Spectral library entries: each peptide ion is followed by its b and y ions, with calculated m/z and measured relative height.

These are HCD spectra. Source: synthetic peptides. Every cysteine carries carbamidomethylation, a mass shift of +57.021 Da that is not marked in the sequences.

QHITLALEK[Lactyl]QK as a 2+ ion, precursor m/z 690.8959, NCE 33
147.113|18 y1
266.125|35 b2
275.171|13 y2
379.209|37 b3
475.287|56 y3
604.330|27 y4
626.867|13 y10^2
664.378|8 b6
717.414|32 y5
777.462|3 b7
788.451|73 y6
901.535|41 y7
906.504|3 b8
1002.583|100 y8
1115.667|82 y9

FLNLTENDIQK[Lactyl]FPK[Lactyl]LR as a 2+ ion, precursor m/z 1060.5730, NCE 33
175.119|16 y1
261.160|25 b2
288.203|7 y2
375.203|44 b3
488.287|5 b4
488.319|5 y3
585.372|100 y4
589.334|5 b5
718.377|2 b6
732.440|50 y5
832.420|1 b7
932.556|34 y6
947.447|4 b8
1060.615|57 y7
1173.699|35 y8
1188.589|1 b10
1288.726|21 y9
1388.706|1 b11
1402.769|41 y10
1531.812|32 y11
1632.827|41 b13
1632.859|41 y12
1745.943|6 y13
1859.986|4 y14

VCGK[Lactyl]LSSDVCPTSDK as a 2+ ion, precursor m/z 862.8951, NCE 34
147.113|24 y1
317.128|43 b3
349.172|13 y3
450.219|9 y4
547.272|100 y5
1465.684|6 y13

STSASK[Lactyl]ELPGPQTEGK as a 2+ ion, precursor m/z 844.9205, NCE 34
147.113|12 y1
189.087|4 b2
204.134|13 y2
333.177|4 y3
347.156|3 b4
434.225|5 y4
659.336|13 y6
716.357|12 y7
763.347|6 b7
813.410|100 y8
926.494|17 y9
1055.537|10 y10
1255.653|4 y11
1342.685|5 y12

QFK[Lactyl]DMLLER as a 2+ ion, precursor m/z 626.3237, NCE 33
175.119|45 y1
276.134|10 b2
304.162|15 y2
417.246|31 y3
488.760|6 y7^2
530.330|29 y4
562.294|3 y8^2
661.370|48 y5
776.397|100 y6
976.513|57 y7
1123.582|12 y8

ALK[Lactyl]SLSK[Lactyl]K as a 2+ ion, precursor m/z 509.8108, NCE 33
147.113|23 y1
185.128|20 b2
347.229|17 y2
385.245|35 b3
417.750|31 y6^2
434.261|35 y3
472.277|3 b4
474.292|7 y7^2
547.345|24 y4
634.377|100 y5
834.493|81 y6

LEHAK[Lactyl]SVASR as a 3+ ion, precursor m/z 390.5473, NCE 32
131.579|1 y2^2
167.098|2 y3^2
175.119|21 y1
190.600|1 b3^2
216.632|3 y4^2
243.134|4 b2
262.151|23 y2
326.177|8 b5^2
333.188|100 y3
360.206|4 y6^2
369.693|9 b6^2
380.193|13 b3
395.725|1 y7^2
419.227|1 b7^2
432.257|26 y4
451.230|11 b4
464.254|9 y8^2
498.261|1 b9^2
519.289|38 y5
528.775|10 y9^2
651.346|11 b5
719.405|5 y6
738.378|16 b6
790.442|10 y7
837.446|1 b7
908.484|1 b8

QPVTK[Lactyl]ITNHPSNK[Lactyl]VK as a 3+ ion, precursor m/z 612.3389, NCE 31
147.113|39 y1
226.119|1 b2
246.181|11 y2
324.190|1 y5^2
372.716|20 y6^2
426.235|8 b4
441.246|18 y7^2
477.766|8 b8^2
498.267|16 y8^2
548.791|31 y9^2
560.340|6 y4
605.333|33 y10^2
647.372|13 y5
695.360|9 b12^2
705.391|36 y11^2
744.425|100 y6
755.915|35 y12^2
795.418|4 b13^2
805.449|12 y13^2
840.483|1 b7
844.952|1 b14^2
853.975|1 y14^2
881.484|10 y7
954.525|3 b8
995.527|8 y8
1096.575|9 y9
1209.659|1 y10